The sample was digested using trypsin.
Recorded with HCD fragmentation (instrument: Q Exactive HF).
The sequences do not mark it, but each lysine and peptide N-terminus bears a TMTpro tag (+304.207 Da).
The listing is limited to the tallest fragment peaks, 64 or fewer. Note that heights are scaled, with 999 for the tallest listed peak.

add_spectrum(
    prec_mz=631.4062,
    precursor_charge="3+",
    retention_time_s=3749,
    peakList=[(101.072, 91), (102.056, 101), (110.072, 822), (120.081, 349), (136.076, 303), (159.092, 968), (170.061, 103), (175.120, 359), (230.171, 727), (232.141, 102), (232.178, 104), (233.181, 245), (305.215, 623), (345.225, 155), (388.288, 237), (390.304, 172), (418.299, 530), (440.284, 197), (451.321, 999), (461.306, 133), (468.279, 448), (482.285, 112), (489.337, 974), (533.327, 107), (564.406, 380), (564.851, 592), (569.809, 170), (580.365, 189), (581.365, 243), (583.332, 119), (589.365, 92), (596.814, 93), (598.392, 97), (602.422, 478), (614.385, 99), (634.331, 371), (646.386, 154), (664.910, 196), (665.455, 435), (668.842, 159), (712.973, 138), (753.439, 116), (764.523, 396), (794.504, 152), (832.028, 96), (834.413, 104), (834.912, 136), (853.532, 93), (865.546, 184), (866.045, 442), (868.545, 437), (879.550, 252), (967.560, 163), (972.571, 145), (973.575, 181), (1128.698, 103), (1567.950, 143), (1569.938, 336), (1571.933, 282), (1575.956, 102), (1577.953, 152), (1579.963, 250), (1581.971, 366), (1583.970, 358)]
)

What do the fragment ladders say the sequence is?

Neutral mass 1891.197 Da (precursor m/z 631.4062, 3+).

We read the y series from the C-terminus, starting from water plus a proton (19.018):
y1 451.321: +432.303 = K(+304.21)
y2 564.406: +113.085 = L/I
y3 665.455: +101.049 = T
y4 764.523: +99.068 = V
y5 879.550: +115.027 = D
The last y ion falls 1012.65 short of MH+, which corresponds to a stretch that the mass alone does not identify

For the b series, read from the N-terminus and start from a proton (1.007):
b1 468.279: +467.272 = Y with the terminal +304.21
b2 581.365: +113.086 = L/I
b4 1128.698: +547.333 = possibly D + K(+304.21)

Joining the ladders at b 581.365 and y 879.550: 432.30 = K(+304.21)

The matched sequence, YLKDVTLK, has a theoretical mass of 1891.196 Da. The masses do not tell L from I, so that choice is not read from the ladders.

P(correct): 99%
Peaks accounted for: immonium Y (136.076), whole tag (305.215), y5^2+ (440.284), y1 (451.321), b1 (468.279), y2 (564.406), b4^2+ (564.851), b2 (581.365), b5^2+ (614.385), b6^2+ (664.910), y3 (665.455), y7^2+ (712.973), y4 (764.523), y5 (879.550), b4 (1128.698)